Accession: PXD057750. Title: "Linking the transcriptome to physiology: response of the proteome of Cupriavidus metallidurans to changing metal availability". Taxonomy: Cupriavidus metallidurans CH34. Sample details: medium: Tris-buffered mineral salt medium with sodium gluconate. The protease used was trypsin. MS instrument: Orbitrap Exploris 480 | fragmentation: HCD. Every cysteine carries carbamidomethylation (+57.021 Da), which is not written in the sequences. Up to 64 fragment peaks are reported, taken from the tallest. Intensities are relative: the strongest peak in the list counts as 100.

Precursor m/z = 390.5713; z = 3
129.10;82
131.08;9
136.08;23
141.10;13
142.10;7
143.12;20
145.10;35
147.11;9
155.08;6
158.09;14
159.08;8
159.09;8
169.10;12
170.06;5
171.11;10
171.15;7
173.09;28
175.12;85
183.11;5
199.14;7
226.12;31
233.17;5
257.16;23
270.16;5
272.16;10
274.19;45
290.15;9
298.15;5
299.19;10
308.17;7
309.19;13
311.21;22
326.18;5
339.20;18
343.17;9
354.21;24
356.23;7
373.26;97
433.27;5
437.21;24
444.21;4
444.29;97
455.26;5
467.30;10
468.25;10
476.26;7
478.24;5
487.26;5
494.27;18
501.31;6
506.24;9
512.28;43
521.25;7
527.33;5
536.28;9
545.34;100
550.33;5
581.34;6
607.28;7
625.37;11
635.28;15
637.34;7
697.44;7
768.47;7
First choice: GTKPAGITAVVR, near certain
Modified residues: none
Chemical formula: C51H92N16O15
Theoretical neutral mass: 1168.6928 Da
Error: -0.6 ppm
Share of listed intensity explained: 69%
Source protein: DUF1254 domain-containing protein (Rmet_5000, Q1LDB4)
Residues: 199-210
Species: Cupriavidus metallidurans
Observed mass: 1168.692 Da
Fragment assignments: 131.08 a2, 141.10 internal PA-CO, 143.12 internal GI-CO, 145.10 internal TA-CO, 155.08 internal TA-H2O, 158.09 y1-NH3, 159.08 b2, 169.10 internal PA, 171.11 internal GI, 171.15 internal VV-CO, 173.09 internal TA, 175.12 y1, 199.14 internal VV, 226.12 internal PAG, 257.16 y2-NH3, 272.16 internal GIT, 274.19 y2, 339.20 internal PAGI, 354.21 internal KPAG, 356.23 y3-NH3, 373.26 y3, 433.27 y9-H2O^2, 444.29 y4, 455.26 b5, 494.27 b6-H2O, 512.28 b6, 527.33 y5-H2O, 545.34 y5, 625.37 b7, 697.44 y7-H2O, 768.47 y8-H2O
Looks chimeric with: GREYEVFDR, 3+, precursor 390.86. Ions: 290.15 y2, 343.17 b3, 437.21 y3, 506.24 b4, 536.28 y4, 635.28 b5